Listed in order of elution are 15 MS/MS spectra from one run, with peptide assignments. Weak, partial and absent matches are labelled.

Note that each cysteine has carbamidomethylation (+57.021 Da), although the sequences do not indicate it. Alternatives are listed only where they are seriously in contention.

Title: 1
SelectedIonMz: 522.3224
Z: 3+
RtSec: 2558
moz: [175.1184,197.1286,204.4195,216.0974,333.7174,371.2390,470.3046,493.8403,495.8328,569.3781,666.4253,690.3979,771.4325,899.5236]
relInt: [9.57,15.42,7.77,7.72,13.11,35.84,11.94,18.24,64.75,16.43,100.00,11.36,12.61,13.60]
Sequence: KASKELNKPVVPVR (90%)
Mods: none | Monoisotopic mass: 1563.9461 Da | Precursor mass error: -0.4 ppm | Matched intensity: 68% | Observed mass: 1563.945 Da | Residues the ladder does not order: K1-N7, P12-V13
Ion assignments:
175.1184,y1
197.1286,internal PV
333.7174,y6²⁺
371.2390,y3
470.3046,y4
569.3781,y5
666.4253,y6
771.4325,b7
899.5236,b8

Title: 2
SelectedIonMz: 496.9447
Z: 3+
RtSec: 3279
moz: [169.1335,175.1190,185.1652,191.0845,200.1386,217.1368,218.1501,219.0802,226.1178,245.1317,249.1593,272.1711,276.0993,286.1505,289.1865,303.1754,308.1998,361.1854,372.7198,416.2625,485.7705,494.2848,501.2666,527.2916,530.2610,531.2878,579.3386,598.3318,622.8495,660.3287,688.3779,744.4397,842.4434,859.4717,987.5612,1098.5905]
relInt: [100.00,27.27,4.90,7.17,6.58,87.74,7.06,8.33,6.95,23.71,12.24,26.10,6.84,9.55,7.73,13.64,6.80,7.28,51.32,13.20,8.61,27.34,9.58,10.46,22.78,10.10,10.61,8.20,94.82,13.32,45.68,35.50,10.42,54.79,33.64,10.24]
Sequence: IMSGIKEERVGAAK (99%)
Mods: none | Monoisotopic mass: 1487.8130 Da | Precursor mass error: -0.5 ppm | Matched intensity: 53% | Observed mass: 1487.812 Da | Residues the ladder does not order: G4-I5, E7-G11, A13-K14
Ion assignments:
191.0845,internal MS-CO
200.1386,y2-H2O
217.1368,a2
218.1501,y2
219.0802,internal MS
245.1317,b2
286.1505,internal ER
289.1865,y3
485.7705,y9-NH3²⁺
494.2848,y9²⁺
579.3386,y11²⁺
622.8495,y12²⁺
688.3779,y13²⁺
842.4434,y8-NH3
859.4717,y8
987.5612,y9

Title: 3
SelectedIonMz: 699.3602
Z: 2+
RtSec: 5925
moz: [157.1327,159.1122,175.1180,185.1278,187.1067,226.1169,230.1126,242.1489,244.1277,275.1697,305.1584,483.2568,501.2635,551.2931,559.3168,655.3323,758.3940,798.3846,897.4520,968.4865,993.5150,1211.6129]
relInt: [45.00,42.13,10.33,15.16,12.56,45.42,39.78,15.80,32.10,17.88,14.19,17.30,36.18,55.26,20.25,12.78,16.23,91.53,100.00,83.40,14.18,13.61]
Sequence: SVDKAVGNSFFAR (90%)
Mods: none | Monoisotopic mass: 1396.7099 Da | Precursor mass error: -2.9 ppm | Matched intensity: 58% | Observed mass: 1396.706 Da | Residues the ladder does not order: S1-V2, D3-K4, G7-A12
Ion assignments:
159.1122,a2
175.1180,y1
187.1067,b2
244.1277,internal DK
483.2568,b5-H2O
501.2635,b5
798.3846,y7
897.4520,y8
968.4865,y9
1211.6129,y11

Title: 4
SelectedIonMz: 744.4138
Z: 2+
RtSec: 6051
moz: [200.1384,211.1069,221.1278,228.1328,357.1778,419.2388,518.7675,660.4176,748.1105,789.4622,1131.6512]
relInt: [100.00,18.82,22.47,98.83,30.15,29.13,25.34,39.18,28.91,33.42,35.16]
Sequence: NLEVDKEIKPRF (90%)
Mods: none | Monoisotopic mass: 1486.8144 Da | Precursor mass error: -0.9 ppm | Matched intensity: 83% | Observed mass: 1486.813 Da | Residues the ladder does not order: N1-L2, V4-K6, I8-K9, P10-F12
Ion assignments:
200.1384,a2
211.1069,b2-NH3
228.1328,b2
357.1778,b3
419.2388,y3
660.4176,y5
789.4622,y6
1131.6512,y9

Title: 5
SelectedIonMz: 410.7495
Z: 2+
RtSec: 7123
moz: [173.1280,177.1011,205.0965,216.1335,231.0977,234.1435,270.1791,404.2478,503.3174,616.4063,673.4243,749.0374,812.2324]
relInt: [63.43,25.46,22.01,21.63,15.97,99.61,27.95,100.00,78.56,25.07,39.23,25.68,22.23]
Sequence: FGLVGLSK (99%)
Mods: none | Monoisotopic mass: 819.4854 Da | Precursor mass error: -1.2 ppm | Matched intensity: 78% | Observed mass: 819.484 Da | Residues the ladder does not order: G5-L6, S7-K8
Ion assignments:
177.1011,a2
205.0965,b2
216.1335,y2-H2O
234.1435,y2
270.1791,internal GLV
404.2478,y4
503.3174,y5
616.4063,y6
673.4243,y7

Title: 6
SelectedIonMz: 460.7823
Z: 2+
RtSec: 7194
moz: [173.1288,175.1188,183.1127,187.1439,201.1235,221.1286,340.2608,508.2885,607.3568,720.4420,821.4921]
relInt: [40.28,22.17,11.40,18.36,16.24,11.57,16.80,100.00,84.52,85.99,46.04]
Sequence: VTLVGYIR (99%)
Mods: none | Monoisotopic mass: 919.5491 Da | Precursor mass error: +1.0 ppm | Matched intensity: 90% | Observed mass: 919.550 Da | Residues the ladder does not order: G5-I7
Ion assignments:
173.1288,a2
175.1188,y1
183.1127,b2-H2O
201.1235,b2
508.2885,y4
607.3568,y5
720.4420,y6
821.4921,y7

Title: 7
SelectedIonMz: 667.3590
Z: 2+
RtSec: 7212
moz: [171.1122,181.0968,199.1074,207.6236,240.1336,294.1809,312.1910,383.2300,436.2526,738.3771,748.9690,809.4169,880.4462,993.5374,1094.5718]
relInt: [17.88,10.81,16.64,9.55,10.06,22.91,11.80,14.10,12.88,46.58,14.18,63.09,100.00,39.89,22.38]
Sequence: AAPTLAAAYEISR (90%)
Mods: none | Monoisotopic mass: 1332.7038 Da | Precursor mass error: -0.2 ppm | Matched intensity: 94% | Observed mass: 1332.703 Da | Residues the ladder does not order: A1-P3, A8-R13
Ion assignments:
171.1122,internal PT-CO
181.0968,internal PT-H2O
199.1074,internal PT
240.1336,b3
294.1809,internal PTL-H2O
312.1910,internal PTL
383.2300,internal APTL
436.2526,b5-H2O
738.3771,y6
809.4169,y7
880.4462,y8
993.5374,y9
1094.5718,y10

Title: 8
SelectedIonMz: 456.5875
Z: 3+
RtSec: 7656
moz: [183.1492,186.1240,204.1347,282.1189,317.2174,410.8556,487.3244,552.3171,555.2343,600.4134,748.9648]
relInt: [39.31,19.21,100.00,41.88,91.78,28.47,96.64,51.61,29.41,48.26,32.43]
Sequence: SGHICNVIGILGK (99%)
Mods: only the fixed ones | Monoisotopic mass: 1366.7391 Da | Precursor mass error: +1.1 ppm | Matched intensity: 74% | Observed mass: 1366.741 Da | Residues the ladder does not order: S1-H3, I4-C5, N6-V7, G9-I10, G12-K13
Ion assignments:
186.1240,y2-H2O
204.1347,y2
282.1189,b3
317.2174,y3
487.3244,y5
555.2343,b5
600.4134,y6

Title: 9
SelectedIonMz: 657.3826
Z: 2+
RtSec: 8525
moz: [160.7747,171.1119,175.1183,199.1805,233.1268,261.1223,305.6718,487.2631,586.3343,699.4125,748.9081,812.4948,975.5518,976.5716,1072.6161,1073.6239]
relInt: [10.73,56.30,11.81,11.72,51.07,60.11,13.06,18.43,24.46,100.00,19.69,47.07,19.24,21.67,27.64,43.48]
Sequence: GLAPYIIVSAGPR (99%)
Mods: none | Monoisotopic mass: 1312.7503 Da | Precursor mass error: +0.2 ppm | Matched intensity: 78% | Observed mass: 1312.751 Da | Residues the ladder does not order: G1-L2, S9-P12
Ion assignments:
171.1119,b2
175.1183,y1
233.1268,internal PY-CO
261.1223,internal PY
487.2631,y5
586.3343,y6
699.4125,y7
812.4948,y8
975.5518,y9
1072.6161,y10

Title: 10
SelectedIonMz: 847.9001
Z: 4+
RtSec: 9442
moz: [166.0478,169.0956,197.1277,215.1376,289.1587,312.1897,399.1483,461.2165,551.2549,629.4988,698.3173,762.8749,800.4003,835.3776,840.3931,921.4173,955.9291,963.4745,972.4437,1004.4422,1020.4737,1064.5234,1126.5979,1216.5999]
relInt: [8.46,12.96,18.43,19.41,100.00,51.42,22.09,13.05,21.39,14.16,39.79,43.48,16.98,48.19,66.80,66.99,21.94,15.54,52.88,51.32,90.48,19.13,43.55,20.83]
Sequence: LRAM[+15.9949]FNDGVLTFPAM[+15.9949]NVNDADTKHFFDNR (90%)
Mods: oxidation on M4 and oxidation on M15 | Monoisotopic mass: 3387.5765 Da | Precursor mass error: -1.5 ppm | Matched intensity: 79% | Observed mass: 3387.571 Da | Residues the ladder does not order: L1-G8, L10-F12, A14-D21, F26-D27, N28-R29
Ion assignments:
169.0956,internal PA
197.1277,internal LT-H2O
215.1376,internal LT
289.1587,y2
461.2165,b8²⁺
551.2549,y4
698.3173,y5
800.4003,b7-CH4SO
835.3776,y6
840.3931,b15-NH3²⁺
921.4173,b8
955.9291,y16²⁺
963.4745,y7
972.4437,y17-CH4SO²⁺
1004.4422,y17²⁺
1020.4737,b9
1064.5234,y8
1216.5999,b11-H2O

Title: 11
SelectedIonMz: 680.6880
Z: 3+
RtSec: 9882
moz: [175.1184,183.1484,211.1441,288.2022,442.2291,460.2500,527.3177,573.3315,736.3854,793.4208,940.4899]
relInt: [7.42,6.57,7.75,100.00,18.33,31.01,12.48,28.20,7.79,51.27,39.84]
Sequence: IKADVPLSEM[+15.9949]FGYIGDLR (90%)
Mods: oxidation on M10 | Monoisotopic mass: 2039.0398 Da | Precursor mass error: +1.2 ppm | Matched intensity: 94% | Observed mass: 2039.042 Da | Residues the ladder does not order: I1-V5, P6-M10, G15-D16
Ion assignments:
175.1184,y1
183.1484,internal PL-CO
211.1441,internal PL
288.2022,y2
460.2500,y4
527.3177,b5
573.3315,y5
736.3854,y6
793.4208,y7
940.4899,y8

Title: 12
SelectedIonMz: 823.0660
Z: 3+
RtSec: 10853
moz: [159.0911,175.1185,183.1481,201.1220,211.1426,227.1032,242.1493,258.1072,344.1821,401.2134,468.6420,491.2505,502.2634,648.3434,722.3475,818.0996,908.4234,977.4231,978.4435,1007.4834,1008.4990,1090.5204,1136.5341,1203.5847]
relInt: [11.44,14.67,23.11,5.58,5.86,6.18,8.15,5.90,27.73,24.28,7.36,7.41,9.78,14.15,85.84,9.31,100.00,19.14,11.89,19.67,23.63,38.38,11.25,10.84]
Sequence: SGEPFSRSEILQEVWGYTPER (99%)
Mods: none | Monoisotopic mass: 2466.1816 Da | Precursor mass error: -2.2 ppm | Matched intensity: 73% | Observed mass: 2466.176 Da | Residues the ladder does not order: S1-E9, G16-Y17, P19-E20
Ion assignments:
159.0911,imm(W)
175.1185,y1
227.1032,internal EP
242.1493,internal LQ
258.1072,internal QE
401.2134,y3
502.2634,y4
722.3475,y6
908.4234,y7
977.4231,b9
1007.4834,y8
1090.5204,b10
1136.5341,y9
1203.5847,b11

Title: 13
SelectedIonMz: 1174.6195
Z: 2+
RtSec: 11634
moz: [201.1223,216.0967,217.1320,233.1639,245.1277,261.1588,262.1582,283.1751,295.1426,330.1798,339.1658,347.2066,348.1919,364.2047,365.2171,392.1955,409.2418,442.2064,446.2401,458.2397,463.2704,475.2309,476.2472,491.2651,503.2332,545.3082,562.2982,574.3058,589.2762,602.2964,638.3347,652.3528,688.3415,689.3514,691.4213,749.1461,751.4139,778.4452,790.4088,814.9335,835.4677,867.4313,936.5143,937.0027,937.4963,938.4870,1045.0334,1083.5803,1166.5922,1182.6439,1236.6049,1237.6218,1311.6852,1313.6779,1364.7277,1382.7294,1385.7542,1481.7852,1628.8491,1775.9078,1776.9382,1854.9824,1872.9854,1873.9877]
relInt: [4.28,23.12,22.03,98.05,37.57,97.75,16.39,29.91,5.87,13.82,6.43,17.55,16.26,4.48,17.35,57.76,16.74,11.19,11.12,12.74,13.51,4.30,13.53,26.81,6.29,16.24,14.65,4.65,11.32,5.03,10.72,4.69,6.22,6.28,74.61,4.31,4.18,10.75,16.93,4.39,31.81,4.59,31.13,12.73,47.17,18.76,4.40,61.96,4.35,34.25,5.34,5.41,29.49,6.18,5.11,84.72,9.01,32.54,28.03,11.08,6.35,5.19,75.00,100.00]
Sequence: FLSQPFFVAEVFTGSPGKYVK (99%)
Mods: none | Monoisotopic mass: 2347.2253 Da | Precursor mass error: -0.3 ppm | Matched intensity: 81% | Observed mass: 2347.224 Da | Residues the ladder does not order: F1-L2, P16-K18, Y19-K21
Ion assignments:
201.1223,internal LS
216.0967,internal SQ
217.1320,internal PF-CO
233.1639,a2
245.1277,internal PF
261.1588,b2
283.1751,internal PGK
295.1426,internal FF
330.1798,b3-H2O
348.1919,b3
392.1955,internal PFF
409.2418,y3
446.2401,internal PGKY
458.2397,b4-H2O
476.2472,b4
491.2651,internal PFFV
545.3082,internal PGKYV
562.2982,internal PFFVA
691.4213,y6
778.4452,y7
814.9335,y15²⁺
835.4677,y8
867.4313,b7
936.5143,y9
937.0027,y17²⁺
1083.5803,y10
1166.5922,b10
1182.6439,y11
1311.6852,y12
1364.7277,y13-H2O
1382.7294,y13
1481.7852,y14
1628.8491,y15
1775.9078,y16
1854.9824,y17-H2O
1872.9854,y17
1873.9877,y17 iso1

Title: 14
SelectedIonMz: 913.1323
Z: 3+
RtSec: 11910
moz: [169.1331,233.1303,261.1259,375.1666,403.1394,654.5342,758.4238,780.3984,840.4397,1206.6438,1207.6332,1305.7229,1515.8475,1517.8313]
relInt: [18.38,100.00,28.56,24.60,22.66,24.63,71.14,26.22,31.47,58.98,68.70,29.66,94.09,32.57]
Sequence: M[+15.9949]INANFLADTDPLVAEIIQKEYGR (80%); M[+15.9949]INANFLADTDPLVAELIQKEYGR (10%)
Leucine and isoleucine cannot be told apart here.
Observed mass: 2736.375 Da
Ion assignments for the first candidate:
233.1303,a2
261.1259,b2
375.1666,b3
758.4238,y13²⁺
780.3984,y6
1206.6438,y10
1305.7229,y11
1515.8475,y13

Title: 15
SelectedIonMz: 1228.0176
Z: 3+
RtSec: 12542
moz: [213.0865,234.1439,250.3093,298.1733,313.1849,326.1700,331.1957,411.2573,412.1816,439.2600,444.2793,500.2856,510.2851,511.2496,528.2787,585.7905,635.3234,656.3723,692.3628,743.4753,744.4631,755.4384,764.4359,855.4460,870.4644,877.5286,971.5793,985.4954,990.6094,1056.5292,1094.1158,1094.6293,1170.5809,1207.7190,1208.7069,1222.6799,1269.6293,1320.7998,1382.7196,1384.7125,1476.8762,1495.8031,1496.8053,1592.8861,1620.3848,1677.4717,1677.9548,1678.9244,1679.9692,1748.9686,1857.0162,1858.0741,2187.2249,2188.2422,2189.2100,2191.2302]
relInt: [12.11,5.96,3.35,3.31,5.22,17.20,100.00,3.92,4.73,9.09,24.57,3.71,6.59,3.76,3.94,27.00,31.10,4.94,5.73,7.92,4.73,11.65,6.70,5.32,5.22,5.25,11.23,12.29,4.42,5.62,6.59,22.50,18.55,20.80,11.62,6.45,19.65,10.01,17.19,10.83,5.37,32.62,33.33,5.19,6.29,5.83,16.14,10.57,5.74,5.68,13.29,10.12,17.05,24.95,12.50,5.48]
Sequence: VSNAGVKVDDANVIIPDILASNGVIHVIDSVIIPSK (99%)
Mods: none | Monoisotopic mass: 3681.0353 Da | Precursor mass error: -1.2 ppm | Matched intensity: 75% | Observed mass: 3681.031 Da | Residues the ladder does not order: V1-V6, D17-L19, S21-N22, G23-V24, H26-V27, I28-D29, S30-I32, S35-K36
Ion assignments:
213.0865,internal PD
234.1439,y2
298.1733,internal IPS
313.1849,y3-H2O
326.1700,internal IPD
331.1957,y3
411.2573,internal IIPS
412.1816,b5-NH3
444.2793,y4
511.2496,b6-NH3
528.2787,b6
585.7905,b12²⁺
635.3234,b13²⁺
656.3723,b7
743.4753,y7
755.4384,b8
870.4644,b9
971.5793,y9
985.4954,b10
1056.5292,b11
1094.1158,y21²⁺
1170.5809,b12
1207.7190,y11
1269.6293,b13
1320.7998,y12
1382.7196,b14
1476.8762,y14
1495.8031,b15
1496.8053,b15 iso1
1592.8861,b16
1677.9548,y16
1748.9686,y17
2187.2249,y21
2188.2422,y21 iso1

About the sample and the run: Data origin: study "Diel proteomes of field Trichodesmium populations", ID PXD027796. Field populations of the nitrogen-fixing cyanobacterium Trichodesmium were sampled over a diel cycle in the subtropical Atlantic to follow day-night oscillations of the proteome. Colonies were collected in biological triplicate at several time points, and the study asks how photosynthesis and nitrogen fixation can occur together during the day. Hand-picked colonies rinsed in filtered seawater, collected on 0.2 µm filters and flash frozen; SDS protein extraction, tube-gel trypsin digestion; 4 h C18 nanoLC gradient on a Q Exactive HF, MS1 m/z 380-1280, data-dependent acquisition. Recorded for this sample: organism: Trichodesmium; material: colonies of mixed morphology; setting: open ocean surface, subtropical Atlantic; extract: SDS protein extract, tryptic digest. Enzyme used for proteolysis: trypsin. The mass spectrometer was Q Exactive HF.